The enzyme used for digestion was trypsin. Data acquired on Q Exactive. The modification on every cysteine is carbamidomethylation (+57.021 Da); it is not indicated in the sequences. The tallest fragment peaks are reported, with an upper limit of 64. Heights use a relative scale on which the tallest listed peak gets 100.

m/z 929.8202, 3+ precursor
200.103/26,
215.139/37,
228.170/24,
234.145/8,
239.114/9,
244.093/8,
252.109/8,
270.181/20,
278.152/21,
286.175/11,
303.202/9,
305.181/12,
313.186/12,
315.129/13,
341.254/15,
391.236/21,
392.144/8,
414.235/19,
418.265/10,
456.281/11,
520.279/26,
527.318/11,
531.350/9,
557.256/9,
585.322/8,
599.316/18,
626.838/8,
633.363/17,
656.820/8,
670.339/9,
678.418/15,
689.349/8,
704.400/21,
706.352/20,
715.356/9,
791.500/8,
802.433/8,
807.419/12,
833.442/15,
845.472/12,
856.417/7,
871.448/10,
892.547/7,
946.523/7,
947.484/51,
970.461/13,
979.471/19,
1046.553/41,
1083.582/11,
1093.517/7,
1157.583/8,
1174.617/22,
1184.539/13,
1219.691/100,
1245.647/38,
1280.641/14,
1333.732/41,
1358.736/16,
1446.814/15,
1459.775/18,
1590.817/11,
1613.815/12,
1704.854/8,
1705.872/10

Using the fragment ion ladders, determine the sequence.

Precursor at m/z 929.8202 and 3+, hence neutral mass 2786.439 Da.

y-ion ladder, read starting at the C-terminus, from H2O plus a proton (19.018):
y2 278.152: +259.134 = perhaps K + M (order unknown)
y3 391.236: +113.084 = L/I
y4 520.279: +129.043 = E
y5 633.363: +113.084 = L/I
y6 704.400: +71.037 = A
y7 833.442: +129.042 = E
y8 947.484: +114.042 = N
y9 1046.553: +99.069 = V
y10 1174.617: +128.064 = Q
y11 1245.647: +71.030 = A
y12 1358.736: +113.089 = L/I
y13 1459.775: +101.039 = T
y14 1590.817: +131.042 = M
y15 1704.854: +114.037 = N
Interval from the last y ion to the full peptide (MH+): 1082.59 = a stretch that the mass alone does not identify

Stepping through the b ions from the N-terminus, beginning from a proton (1.007):
b2 228.170: +227.163 = perhaps K + V (order unknown)
b3 341.254: +113.084 = L/I
b4 456.281: +115.027 = D
b5 585.322: +129.041 = E
b7 845.472: +260.150 = perhaps F + L/I (order unknown)
b8 946.523: +101.051 = T
b9 1083.582: +137.059 = H

These singly charged ions give only part of the sequence: [gap 227.163]LDE[gap 260.150]THNMTLAQVNEALEL[gap 259.134]. Mass does not tell L from I, so L stands for either.

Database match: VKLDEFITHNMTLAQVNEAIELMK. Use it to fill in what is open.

Gap 227.163 -> VK (227.163)
Gap 260.150 -> FI (260.152)
Gap 259.134 -> MK (259.135)
The peptide's calculated mass is 2786.435 Da.

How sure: 0.99
What each peak is: [(947.484, "y8"), (1046.553, "y9"), (1245.647, "y11"), (215.139, "internal-IT"), (520.279, "y4"), (200.103, "internal-AQ"), (228.170, "b2"), (1174.617, "y10"), (704.400, "y6"), (391.236, "y3"), (278.152, "y2"), (706.352, "b12-H2O++"), (414.235, "b7-H2O++"), (599.316, "b10++"), (1459.775, "y13"), (633.363, "y5"), (1358.736, "y12"), (833.442, "y7"), (341.254, "b3"), (1280.641, "y22++"), (315.129, "internal-NEA"), (807.419, "b14++"), (313.186, "internal-LAQ"), (845.472, "b7"), (1590.817, "y14"), (456.281, "b4"), (1083.582, "b9"), (286.175, "internal-TLA"), (871.448, "b15++"), (1705.872, "y15 isotope"), (239.114, "internal-TH"), (715.356, "b12++"), (252.109, "internal-HN"), (244.093, "internal-NE"), (585.322, "b5"), (392.144, "internal-DEF"), (1704.854, "y15"), (1157.583, "y10-NH3"), (946.523, "b8")]